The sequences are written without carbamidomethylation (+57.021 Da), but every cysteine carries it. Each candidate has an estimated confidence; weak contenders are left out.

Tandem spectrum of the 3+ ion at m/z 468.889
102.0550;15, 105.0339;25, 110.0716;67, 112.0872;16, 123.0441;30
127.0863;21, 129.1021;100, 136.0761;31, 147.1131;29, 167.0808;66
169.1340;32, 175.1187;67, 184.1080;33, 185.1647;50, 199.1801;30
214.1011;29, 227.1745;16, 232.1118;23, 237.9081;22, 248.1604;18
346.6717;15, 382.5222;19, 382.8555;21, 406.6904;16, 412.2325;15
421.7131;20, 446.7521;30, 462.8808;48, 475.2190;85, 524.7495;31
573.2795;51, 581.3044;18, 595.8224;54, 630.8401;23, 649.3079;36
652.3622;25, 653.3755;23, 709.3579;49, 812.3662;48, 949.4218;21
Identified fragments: {"y1": 175.12, "y5": 649.31, "y6": 812.37, "y6^2+": 406.69, "y7": 949.42, "y7^2+": 475.22, "y8^2+": 524.75, "y9^2+": 573.28, "y9^3+": 382.52, "a2": 232.11, "parent-H2O^3+": 462.88, "immonium E": 102.06, "immonium H": 110.07, "immonium R-NH3": 112.09, "immonium Y": 136.08, "y9^3+ iso1": 382.86}
Peptide candidates: {"QMPVHYGCKER": "very high, 99%"}
Matched intensity: 43% | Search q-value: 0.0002

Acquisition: Species in the dataset: Homo sapiens and Mus musculus. Digestion protease: trypsin. Recorded on Q Exactive.